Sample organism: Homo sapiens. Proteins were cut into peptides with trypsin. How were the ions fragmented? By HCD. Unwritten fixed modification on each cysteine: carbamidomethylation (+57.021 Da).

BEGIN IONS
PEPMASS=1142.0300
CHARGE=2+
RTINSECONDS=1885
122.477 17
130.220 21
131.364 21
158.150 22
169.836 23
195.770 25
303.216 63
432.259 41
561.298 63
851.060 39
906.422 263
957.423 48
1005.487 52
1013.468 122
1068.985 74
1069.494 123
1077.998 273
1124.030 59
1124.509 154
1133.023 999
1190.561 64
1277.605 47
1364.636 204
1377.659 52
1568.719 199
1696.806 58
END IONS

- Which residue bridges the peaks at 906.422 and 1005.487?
  The gap comes to 99.065. The residue that fits is valine (V), residue mass 99.068.

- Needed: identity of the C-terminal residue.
  K = lysine.

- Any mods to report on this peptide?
  No reportable modification.

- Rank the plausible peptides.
  EKNTNQGFSSANVSEEEERK (99%)

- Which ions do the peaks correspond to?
  303.216 (y(2)), 432.259 (y(3)), 561.298 (y(4)), 906.422 (y(7)), 1005.487 (y(8)), 1013.468 (y(18)²⁺), 1068.985 (b(19)²⁺), 1069.494 (b(19)²⁺ 13C), 1133.023 (parent-H2O²⁺), 1190.561 (y(10)), 1277.605 (y(11)), 1364.636 (y(12)), 1377.659 (b(13)), 1568.719 (y(14)), 1696.806 (y(15))

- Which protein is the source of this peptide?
  Uncharacterized protein C19orf44 (C19orf44, Q9H6X5), residues 231 to 250.